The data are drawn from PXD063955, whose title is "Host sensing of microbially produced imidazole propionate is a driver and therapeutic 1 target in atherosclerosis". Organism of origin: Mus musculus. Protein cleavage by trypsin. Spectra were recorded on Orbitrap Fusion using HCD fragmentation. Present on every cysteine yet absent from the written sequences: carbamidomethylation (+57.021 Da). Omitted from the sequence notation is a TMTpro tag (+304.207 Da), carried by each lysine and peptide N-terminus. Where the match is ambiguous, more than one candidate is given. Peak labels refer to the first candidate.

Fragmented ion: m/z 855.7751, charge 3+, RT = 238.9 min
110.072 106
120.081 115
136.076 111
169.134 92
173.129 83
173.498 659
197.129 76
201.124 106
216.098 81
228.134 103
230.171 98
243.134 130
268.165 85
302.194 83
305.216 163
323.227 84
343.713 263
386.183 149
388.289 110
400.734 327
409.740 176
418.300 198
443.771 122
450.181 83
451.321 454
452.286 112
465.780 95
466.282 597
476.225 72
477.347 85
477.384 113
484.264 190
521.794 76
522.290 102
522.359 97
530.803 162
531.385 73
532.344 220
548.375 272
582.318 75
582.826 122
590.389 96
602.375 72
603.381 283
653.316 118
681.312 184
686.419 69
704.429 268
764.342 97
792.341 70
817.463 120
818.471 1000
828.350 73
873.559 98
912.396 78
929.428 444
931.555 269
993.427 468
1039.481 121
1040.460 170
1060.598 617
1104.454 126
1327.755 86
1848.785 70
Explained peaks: 450.181 = y3+ +HM(ox)F, 993.427 = y8+, 418.300 = b1+ +L, 532.344 = b2+ +N, 603.381 = b3+ +A, 704.429 = b4+ +T, 818.471 = b5+ +N, 931.555 = b6+ +I, 1060.598 = b7+ +E, 386.183 = y3-CH4SO+, 929.428 = y8-CH4SO+, 1104.454 = y9-NH3+, 686.419 = b4-H2O+, 1327.755 = b10-H2O+, 681.312 = internal PGQNFH, 110.072 = immonium H, 120.081 = immonium F, 305.216 = cleaved tag
Peptide call: LNATNIELATVQPGQNFHM(ox)F
Match confidence: 0.85
Other possibilities: anything else, probability 0.15
Mass error: +0.7 ppm; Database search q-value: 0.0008; From protein: Proteasome subunit alpha type-5 (Psma5, Q9Z2U1); Taxon: Mus musculus; Order not shown by the fragments: L8-Q12, P13-F17, H18-F20